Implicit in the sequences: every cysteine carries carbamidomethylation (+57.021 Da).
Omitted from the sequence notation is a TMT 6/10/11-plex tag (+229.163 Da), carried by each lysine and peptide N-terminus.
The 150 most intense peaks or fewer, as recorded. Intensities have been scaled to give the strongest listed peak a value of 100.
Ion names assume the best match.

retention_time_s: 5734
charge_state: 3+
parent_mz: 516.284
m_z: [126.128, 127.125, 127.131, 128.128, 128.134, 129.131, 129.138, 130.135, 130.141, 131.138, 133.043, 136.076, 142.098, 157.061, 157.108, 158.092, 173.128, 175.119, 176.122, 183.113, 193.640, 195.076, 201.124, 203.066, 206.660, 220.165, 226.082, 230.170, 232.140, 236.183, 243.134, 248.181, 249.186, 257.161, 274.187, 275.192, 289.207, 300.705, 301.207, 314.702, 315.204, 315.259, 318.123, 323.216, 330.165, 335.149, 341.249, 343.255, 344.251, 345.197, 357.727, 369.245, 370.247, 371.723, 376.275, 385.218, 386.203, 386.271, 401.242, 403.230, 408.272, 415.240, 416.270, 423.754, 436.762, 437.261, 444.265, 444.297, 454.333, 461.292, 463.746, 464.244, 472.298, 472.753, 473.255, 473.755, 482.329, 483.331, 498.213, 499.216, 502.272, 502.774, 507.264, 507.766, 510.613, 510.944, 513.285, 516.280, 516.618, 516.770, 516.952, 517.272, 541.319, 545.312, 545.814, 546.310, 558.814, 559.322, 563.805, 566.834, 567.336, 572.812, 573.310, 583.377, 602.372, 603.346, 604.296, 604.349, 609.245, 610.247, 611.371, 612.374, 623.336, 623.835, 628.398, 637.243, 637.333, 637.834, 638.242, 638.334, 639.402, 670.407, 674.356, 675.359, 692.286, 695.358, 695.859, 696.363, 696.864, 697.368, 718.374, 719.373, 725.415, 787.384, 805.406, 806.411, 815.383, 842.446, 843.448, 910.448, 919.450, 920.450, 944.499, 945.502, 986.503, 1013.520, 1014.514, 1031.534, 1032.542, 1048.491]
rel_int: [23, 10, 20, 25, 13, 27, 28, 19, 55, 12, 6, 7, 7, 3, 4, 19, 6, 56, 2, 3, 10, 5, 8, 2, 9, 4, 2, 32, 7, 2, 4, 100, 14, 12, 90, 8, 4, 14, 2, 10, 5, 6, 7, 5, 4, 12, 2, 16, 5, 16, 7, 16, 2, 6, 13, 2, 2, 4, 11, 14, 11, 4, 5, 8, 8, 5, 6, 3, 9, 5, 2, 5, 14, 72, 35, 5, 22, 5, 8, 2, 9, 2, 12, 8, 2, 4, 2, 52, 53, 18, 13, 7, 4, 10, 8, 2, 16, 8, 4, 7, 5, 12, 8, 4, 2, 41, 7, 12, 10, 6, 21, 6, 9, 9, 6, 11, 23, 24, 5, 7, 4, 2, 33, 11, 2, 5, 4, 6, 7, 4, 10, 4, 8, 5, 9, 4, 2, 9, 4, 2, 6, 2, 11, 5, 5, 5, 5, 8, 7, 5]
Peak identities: 175.119 y1 +R, 274.187 y2 +V, 403.230 y3 +E, 603.346 y5 +SL, 718.374 y6 +D, 805.406 y7 +S, 919.450 y8 +N, 1048.491 y9 +E, 386.271 b1 +R, 193.640 b1^2, 628.398 b3 +IE, 314.702 b3^2, 371.723 b4^2 +N, 415.240 b5^2 +S, 944.499 b6 +D, 472.753 b6^2, 1031.534 b7 +S, 572.812 b8^2 +L, 637.333 b9^2 +E, 157.108 y1-18, 158.092 y1-17, 257.161 y2-17, 385.218 y3-18, 386.203 y3-17, 482.329 b2-17, 611.371 b3-17, 725.415 b4-17, 463.746 b6-18^2, 464.244 b6-17^2, 1013.520 b7-18, 507.264 b7-18^2, 563.805 b8-18^2, 510.613 precursor-17^3, 173.128 internal-SL-28, 183.113 internal-SL-18, 201.124 internal-SL, 203.066 internal-SD, 243.134 internal-IE, 330.165 internal-SLE, 230.170 intact tag, 126.128 reporter, 127.125 reporter, 127.131 reporter, 128.128 reporter, 128.134 reporter, 129.131 reporter, 129.138 reporter, 130.135 reporter, 130.141 reporter, 131.138 reporter, 176.122 y1 13C, 275.192 y2 13C, 315.204 b3^2 13C, 473.255 b6^2 13C, 473.755 b6^2 13C2, 483.331 b2-17 13C, 507.766 b7-18^2 13C, 510.944 precursor-17^3 13C, 573.310 b8^2 13C, 604.349 y5 13C, 612.374 b3-17 13C, 637.834 b9^2 13C, 638.334 b9^2 13C2, 719.373 y6 13C, 806.411 y7 13C, 920.450 y8 13C, 945.502 b6 13C, 1014.514 b7-18 13C, 1032.542 b7 13C
Proposed peptides: {"RIENSDSLEVR": "99%"}
Modifications: only the fixed ones | Elemental formula: C61[13C]4H112N19[15N]O23 | Calculated mass: 1545.8314 Da | Explained intensity: 56% | Backbone bonds with an ion: 10 of 10 | Protein match: Hemicentin-1 (HMCN1, Q96RW7) | Precursor neutral mass: 1545.830 Da

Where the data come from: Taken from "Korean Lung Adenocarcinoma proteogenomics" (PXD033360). The biological source of the sample is Homo sapiens. Sample details: material: lung tissue; clinical group: never-smoker lung adenocarcinoma without EGFR or ALK alteration; extract: tryptic peptides, high-pH reversed-phase fraction, global proteome; fraction: 19. The protein sample was treated with trypsin for digestion. Fragment spectra were generated by HCD and measured on Q Exactive.